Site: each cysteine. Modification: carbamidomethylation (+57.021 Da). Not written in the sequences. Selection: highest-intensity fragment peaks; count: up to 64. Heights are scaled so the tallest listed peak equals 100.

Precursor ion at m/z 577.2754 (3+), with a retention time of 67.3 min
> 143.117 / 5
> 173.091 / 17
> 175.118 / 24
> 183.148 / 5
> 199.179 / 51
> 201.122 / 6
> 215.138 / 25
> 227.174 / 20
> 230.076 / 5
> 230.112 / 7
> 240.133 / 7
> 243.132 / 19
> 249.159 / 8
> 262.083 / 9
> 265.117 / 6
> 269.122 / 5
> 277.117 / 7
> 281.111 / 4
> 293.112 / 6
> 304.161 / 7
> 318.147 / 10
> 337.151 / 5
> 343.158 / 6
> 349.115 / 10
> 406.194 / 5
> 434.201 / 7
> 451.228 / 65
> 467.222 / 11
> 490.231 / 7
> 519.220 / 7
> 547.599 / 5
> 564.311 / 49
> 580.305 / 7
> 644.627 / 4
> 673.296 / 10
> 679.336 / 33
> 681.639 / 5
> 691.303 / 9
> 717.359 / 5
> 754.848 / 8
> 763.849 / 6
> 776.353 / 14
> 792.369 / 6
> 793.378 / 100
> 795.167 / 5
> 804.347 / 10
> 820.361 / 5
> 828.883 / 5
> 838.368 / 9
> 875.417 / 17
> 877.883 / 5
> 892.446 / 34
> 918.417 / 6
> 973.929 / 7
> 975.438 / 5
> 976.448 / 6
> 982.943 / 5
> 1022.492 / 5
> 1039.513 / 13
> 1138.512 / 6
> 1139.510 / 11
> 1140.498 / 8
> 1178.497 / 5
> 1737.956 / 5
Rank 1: ATGIM(+15.99)NSFVNDIFER
Match probability: 99%
Calculated monoisotopic mass: 1728.8141 Da
Error: -5.6 ppm
Share of listed intensity explained: 59%
Backbone bonds with an ion: 11 of 14
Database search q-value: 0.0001
Protein's organism: Mus musculus
Observed mass: 1728.804 Da
Order taken from the database: A1-T2, I4-M5, N6-S7
Identified fragments:
  175.118 y1
  304.161 y2
  451.228 y3
  564.311 y4
  679.336 y5
  793.378 y6
  892.446 y7
  1039.513 y8
  173.091 b2
  230.112 b3
  490.231 b5
  691.303 b7
  838.368 b8
  434.201 y3-NH3
  776.353 y6-NH3
  875.417 y7-NH3
  1022.492 y8-NH3
  673.296 b7-H2O
  820.361 b8-H2O
  230.076 int ND
  262.083 int M(+15.99)N
  277.117 int FE
  318.147 int GIM(+15.99)
  343.158 int NDI
  349.115 int M(+15.99)NS

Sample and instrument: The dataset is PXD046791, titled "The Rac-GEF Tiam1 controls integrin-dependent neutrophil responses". The specimen is from Mus musculus. Digested with trypsin. Mass spectrometer Orbitrap Fusion Lumos, fragmentation HCD.